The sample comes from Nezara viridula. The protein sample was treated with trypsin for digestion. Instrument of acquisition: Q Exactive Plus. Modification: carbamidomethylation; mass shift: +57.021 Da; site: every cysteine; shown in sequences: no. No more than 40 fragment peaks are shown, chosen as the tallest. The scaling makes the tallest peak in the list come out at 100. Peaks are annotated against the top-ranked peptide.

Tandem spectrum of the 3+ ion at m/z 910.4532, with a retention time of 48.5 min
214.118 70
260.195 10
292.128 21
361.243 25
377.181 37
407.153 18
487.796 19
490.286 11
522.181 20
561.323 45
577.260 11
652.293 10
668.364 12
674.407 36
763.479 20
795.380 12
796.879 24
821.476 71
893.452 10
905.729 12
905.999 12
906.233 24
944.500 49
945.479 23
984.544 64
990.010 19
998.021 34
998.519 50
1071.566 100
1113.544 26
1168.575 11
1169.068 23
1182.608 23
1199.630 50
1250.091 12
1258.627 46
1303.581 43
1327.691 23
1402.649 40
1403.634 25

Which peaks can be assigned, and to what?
{"y2+": 260.195, "y3+": 361.243, "y4+": 490.286, "y5+": 561.323, "y6+": 674.407, "y7+": 821.476, "y8+": 984.544, "y9+": 1071.566, "y10+": 1199.630, "y11+": 1327.691, "y17++": 998.021, "y21++": 1258.627, "b2+": 214.118, "b3+": 377.181, "b11+": 1303.581, "b11++": 652.293, "b12+": 1402.649, "y10-NH3+": 1182.608, "y20-NH3++": 1168.575, "y21-NH3++": 1250.091, "internal YQ": 292.128, "internal YQD": 407.153, "internal YQDD": 522.181, "internal PLKDDV": 668.364, "y17++ isotope": 998.519, "y20-NH3++ isotope": 1169.068}

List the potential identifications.
NVYQDDPLKDDVQQSYFLAETLK
Confidence in the match: strong, 90%